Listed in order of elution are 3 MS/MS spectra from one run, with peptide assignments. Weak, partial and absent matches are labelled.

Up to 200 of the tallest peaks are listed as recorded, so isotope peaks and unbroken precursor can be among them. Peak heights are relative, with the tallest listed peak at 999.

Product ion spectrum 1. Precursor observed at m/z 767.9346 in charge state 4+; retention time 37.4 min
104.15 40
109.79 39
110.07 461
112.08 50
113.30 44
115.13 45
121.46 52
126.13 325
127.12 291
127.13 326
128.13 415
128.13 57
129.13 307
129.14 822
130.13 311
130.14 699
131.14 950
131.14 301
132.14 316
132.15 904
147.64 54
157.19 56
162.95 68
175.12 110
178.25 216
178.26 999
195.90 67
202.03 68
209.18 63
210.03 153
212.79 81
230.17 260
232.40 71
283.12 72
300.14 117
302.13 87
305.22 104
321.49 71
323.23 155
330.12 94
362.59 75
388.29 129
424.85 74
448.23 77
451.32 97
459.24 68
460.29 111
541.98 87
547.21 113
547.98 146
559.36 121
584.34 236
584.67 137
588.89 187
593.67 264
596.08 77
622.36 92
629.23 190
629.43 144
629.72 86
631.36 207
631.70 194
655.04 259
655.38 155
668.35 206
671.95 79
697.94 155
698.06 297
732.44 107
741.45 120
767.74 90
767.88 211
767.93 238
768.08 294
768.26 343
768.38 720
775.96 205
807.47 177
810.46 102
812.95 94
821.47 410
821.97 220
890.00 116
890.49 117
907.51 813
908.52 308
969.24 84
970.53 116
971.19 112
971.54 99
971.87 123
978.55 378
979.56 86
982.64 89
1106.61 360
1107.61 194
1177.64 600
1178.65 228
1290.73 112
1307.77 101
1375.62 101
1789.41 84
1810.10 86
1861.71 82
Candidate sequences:
1) K[TMTpro]PVK[TMTpro]DFASC[Carbamidomethyl]HLAQAPNHVVVSR | 65%
2) [TMTpro]-KPVK[TMTpro]DFASC[Carbamidomethyl]HLAQAPNHVVVSR | 30%
These differ only in where the modification sits.
Peak assignments, assuming the first: reporter at 131.14, reporter at 132.15, reporter at 129.14, y8 at 907.51, reporter at 130.14, y11 at 1177.64, imm H at 110.07, reporter at 128.13, b9^2 at 821.47, y9 at 978.55, y10 at 1106.61, reporter at 127.13, reporter at 126.13, reporter at 132.14, reporter at 130.13, y8+i at 908.52, reporter at 129.13, reporter at 131.14, reporter at 127.12, b10^3 at 593.67, b12^3 at 655.04, parent^4 at 767.93, y11+i at 1178.65, b9^2+i at 821.97, b11^3 at 631.36, b11^3+i at 631.70, y10+i at 1107.61, b5^2 at 588.89, b12^3+i at 655.38, b7^2 at 697.94, b9^3 at 547.98, b3 at 629.43, y5 at 559.36, b8^2 at 741.45, b10^2 at 890.00, y12 at 1290.73, y4 at 460.29, y1 at 175.12, b8-18^2 at 732.44, intact tag at 305.22, y7 at 810.46, b9-17^2 at 812.95, y9+i at 979.56, int PNHV at 448.23, reporter at 128.13

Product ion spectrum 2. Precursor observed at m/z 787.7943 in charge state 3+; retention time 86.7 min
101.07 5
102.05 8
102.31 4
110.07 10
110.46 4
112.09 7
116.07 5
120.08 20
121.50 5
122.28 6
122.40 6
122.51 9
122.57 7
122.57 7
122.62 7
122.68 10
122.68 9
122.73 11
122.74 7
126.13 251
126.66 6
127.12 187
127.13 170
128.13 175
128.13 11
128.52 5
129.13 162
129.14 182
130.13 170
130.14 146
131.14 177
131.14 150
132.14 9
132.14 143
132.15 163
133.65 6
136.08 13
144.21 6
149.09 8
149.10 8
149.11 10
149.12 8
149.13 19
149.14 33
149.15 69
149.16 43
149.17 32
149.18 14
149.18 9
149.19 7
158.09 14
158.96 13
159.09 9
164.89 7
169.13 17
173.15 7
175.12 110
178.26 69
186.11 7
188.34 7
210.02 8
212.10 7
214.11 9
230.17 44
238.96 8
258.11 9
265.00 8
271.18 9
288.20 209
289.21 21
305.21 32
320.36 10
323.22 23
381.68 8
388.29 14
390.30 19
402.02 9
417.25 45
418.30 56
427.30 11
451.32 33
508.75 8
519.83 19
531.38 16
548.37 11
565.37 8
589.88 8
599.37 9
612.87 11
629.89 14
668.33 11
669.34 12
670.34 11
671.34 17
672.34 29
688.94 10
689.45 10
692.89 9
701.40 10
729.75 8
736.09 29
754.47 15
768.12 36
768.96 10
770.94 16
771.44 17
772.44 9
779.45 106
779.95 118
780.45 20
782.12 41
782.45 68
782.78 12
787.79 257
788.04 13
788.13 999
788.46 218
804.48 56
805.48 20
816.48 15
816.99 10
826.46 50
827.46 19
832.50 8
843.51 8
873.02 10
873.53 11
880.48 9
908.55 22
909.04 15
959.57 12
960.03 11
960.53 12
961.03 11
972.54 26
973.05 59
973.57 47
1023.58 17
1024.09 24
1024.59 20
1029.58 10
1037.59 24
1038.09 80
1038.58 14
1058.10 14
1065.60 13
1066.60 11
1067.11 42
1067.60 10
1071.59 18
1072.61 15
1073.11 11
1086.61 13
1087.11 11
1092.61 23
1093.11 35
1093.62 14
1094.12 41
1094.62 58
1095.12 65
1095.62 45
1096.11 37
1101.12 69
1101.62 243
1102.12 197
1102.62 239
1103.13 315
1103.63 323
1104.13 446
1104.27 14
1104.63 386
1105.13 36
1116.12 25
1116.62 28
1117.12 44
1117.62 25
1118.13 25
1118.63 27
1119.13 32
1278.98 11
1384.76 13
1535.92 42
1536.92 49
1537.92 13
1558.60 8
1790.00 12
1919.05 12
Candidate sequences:
1) [TMTpro]-ILASDK[TMTpro]PYILAEELR with a sodium ion in place of a proton (+21.982 Da); the site is not settled | 90%
Protein: Alpha-actinin-2 (Actn2, Q9JI91); Location: 837-851
Peak assignments: parent^3 at 787.79, reporter at 126.13, y2 at 288.20, reporter at 127.12, reporter at 129.14, reporter at 131.14, reporter at 128.13, reporter at 127.13, reporter at 130.13, reporter at 132.15, reporter at 129.13, reporter at 131.14, reporter at 130.14, reporter at 132.14, y1 at 175.12, parent-17^3+i at 782.45, y14^2+i at 973.05, b1 at 418.30, b5 at 826.46, y10+i at 1536.92, y3 at 417.25, y10 at 1535.92, parent-17^3 at 782.12, intact tag at 305.21, y14^2 at 972.54, b13^2 at 1037.59, b11^2 at 908.55, y2+i at 289.21, a1 at 390.30, b5+i at 827.46, b2 at 531.38, b9^2 at 816.48, b11^2+i at 909.04, b6^2 at 629.89, y1-17 at 158.09, y10+2i at 1537.92, imm Y at 136.08, parent-17^3+2i at 782.78, reporter at 128.13, b10^2+i at 873.53, b4 at 689.45, b9^2+i at 816.99, b10^2 at 873.02, y12^2 at 880.48, y2-17 at 271.18, reporter at 132.14, imm E at 102.05, imm R-17 at 112.09

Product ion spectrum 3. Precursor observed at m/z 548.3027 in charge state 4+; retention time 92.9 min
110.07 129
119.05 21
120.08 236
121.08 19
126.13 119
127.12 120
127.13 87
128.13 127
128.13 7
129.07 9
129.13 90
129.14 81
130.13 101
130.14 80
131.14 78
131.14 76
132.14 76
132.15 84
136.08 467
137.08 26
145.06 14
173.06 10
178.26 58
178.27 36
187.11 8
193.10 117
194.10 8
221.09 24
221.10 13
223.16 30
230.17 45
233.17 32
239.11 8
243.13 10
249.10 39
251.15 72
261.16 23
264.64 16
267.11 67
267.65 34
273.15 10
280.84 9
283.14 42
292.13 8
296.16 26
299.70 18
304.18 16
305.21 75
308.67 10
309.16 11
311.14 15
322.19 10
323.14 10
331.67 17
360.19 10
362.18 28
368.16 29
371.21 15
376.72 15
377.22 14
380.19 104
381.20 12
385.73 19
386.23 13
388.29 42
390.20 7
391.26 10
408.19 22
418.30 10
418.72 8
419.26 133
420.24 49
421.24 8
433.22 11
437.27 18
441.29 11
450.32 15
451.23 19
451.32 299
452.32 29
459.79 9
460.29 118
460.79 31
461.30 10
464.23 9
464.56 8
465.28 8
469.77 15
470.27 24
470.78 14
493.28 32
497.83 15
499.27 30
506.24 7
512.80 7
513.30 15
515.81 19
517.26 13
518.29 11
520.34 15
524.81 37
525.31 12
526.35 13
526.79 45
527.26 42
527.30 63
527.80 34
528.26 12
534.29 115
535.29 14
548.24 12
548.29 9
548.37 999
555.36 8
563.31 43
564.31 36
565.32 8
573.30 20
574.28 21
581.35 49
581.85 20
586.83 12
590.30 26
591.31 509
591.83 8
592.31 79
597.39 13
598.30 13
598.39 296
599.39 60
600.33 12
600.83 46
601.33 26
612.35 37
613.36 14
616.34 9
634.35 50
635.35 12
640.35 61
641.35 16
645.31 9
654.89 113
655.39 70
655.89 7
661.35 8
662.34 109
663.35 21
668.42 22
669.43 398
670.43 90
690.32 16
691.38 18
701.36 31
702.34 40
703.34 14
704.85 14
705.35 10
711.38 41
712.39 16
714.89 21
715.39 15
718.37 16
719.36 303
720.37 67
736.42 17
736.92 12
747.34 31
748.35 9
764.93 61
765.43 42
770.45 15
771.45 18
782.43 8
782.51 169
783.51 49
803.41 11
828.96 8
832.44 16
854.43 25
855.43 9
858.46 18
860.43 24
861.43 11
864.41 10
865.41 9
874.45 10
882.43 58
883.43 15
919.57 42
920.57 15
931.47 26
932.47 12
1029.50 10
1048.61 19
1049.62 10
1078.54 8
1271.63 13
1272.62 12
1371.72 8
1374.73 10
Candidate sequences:
1) [TMTpro]-NN[Deamidated]GAGYFLEHLAFK[TMTpro] | 98%
Elemental formula: C90[13C]14H154N20[15N]4O27; Precursor mass error: +2.3 ppm; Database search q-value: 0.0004; Protein: Cytochrome b-c1 complex subunit 1, mitochondrial (Uqcrc1, Q9CZ13); Location: 86-99
Peak assignments: b3 at 591.31, imm Y at 136.08, y3 at 669.43, b5 at 719.36, y1 at 451.32, y2 at 598.39, imm F at 120.08, y4 at 782.51, b1 at 419.26, imm H at 110.07, reporter at 128.13, reporter at 127.12, reporter at 126.13, y5^2 at 460.29, int GY-28 at 193.10, b2 at 534.29, y8^2 at 654.89, b4 at 662.34, int LEH at 380.19, reporter at 130.13, reporter at 129.13, y3+i at 670.43, reporter at 127.13, reporter at 132.15, reporter at 129.14, reporter at 130.14, b3+i at 592.31, reporter at 131.14, reporter at 131.14, reporter at 132.14, intact tag at 305.21, int HL at 251.15, y8^2+i at 655.39, b5+i at 720.37, int EH at 267.11, y10^2 at 764.93, y2+i at 599.39, b6 at 882.43, a4 at 634.35, y4+i at 783.51, y7^2 at 581.35, a3 at 563.31, y10^2+i at 765.43, int FLEH at 527.26, int YF-28 at 283.14, y5 at 919.57, b5-17 at 702.34, int EH-18 at 249.10, y6^2 at 524.81, int LEHL at 493.28, int FL-28 at 233.17, y5^2+i at 460.79, b5-18 at 701.36, int HL-28 at 223.16, y1+i at 452.32, int GYF at 368.16, int LEH-18 at 362.18, imm Y+i at 137.08, a6 at 854.43, int GY at 221.09, int FL at 261.16, b3-17 at 574.28, b4+i at 663.35, b3-18 at 573.30, y7^2+i at 581.85, y6 at 1048.61, imm F+i at 121.08, int EHLA at 451.23, y6-18^2 at 515.81, y2^2 at 299.70, y9^2 at 736.42, b6+i at 883.43, y5+i at 920.57, int YF at 311.14, b10^2 at 704.85, int N[Deamidated]G-28 at 145.06, b2+i at 535.29, b5-17+i at 703.34, b9 at 1271.63, b2-17 at 517.26, y9^2+i at 736.92, b9+i at 1272.62, a4+i at 635.35, int FLEH+i at 528.26, y6^2+i at 525.31, int LEH+i at 381.20, int N[Deamidated]G at 173.06, b10^2+i at 705.35, a1 at 391.26, b6-18 at 864.41, b7 at 1029.50, y6+i at 1049.62, int LE at 243.13, int HLA at 322.19, b4-17 at 645.31, int GA at 129.07, a6+i at 855.43, int GY-28+i at 194.10, int AGY at 292.13, y12^2 at 828.96, int EH-28 at 239.11, y8^2+2i at 655.89, int FLE at 390.20, reporter at 128.13

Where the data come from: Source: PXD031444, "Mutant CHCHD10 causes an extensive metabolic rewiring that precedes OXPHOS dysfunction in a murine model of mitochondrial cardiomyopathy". The origin of the sample is Mus musculus. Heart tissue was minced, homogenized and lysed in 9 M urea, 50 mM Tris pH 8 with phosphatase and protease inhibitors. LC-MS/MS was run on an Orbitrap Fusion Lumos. Sample details: material: heart. Cleavage enzyme: trypsin. MS/MS on Orbitrap Fusion Lumos, fragmentation by HCD.